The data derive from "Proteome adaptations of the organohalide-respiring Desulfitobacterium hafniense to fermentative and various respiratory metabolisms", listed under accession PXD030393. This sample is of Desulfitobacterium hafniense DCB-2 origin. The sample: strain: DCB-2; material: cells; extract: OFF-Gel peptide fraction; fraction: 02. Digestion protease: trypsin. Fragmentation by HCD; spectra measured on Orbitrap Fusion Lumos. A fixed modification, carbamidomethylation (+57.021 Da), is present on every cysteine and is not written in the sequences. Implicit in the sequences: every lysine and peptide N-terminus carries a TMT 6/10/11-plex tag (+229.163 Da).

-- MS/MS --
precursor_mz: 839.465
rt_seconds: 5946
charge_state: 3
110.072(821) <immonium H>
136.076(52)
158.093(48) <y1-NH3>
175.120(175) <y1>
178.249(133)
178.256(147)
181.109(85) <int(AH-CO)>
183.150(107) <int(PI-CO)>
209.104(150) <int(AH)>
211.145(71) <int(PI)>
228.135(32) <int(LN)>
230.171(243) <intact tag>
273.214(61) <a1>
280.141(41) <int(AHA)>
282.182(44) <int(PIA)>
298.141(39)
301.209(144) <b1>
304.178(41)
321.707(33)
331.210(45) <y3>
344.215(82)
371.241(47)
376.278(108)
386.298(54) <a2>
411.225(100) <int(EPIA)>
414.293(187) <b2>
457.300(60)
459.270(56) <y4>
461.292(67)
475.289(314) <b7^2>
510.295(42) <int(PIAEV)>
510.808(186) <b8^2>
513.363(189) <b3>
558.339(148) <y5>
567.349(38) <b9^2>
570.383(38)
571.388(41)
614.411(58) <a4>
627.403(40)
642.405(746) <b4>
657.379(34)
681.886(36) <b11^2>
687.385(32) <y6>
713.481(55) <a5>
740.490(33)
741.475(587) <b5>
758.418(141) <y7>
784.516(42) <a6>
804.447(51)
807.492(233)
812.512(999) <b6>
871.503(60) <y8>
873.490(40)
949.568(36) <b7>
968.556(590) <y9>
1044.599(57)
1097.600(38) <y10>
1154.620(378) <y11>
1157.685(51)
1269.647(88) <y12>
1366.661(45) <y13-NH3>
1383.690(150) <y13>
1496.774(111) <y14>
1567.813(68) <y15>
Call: AIVEVAHALNDGEPIAEVQGVR [99%]
Molecular formula: C107[13C]4H183N30[15N]O35
Monoisotopic mass: 2515.3597 Da
Bonds covered: 20 of 21
Protein match: Radical SAM domain protein (Dhaf_3126, B8G088)
Protein's organism: Desulfitobacterium hafniense
Observed mass: 2515.373 Da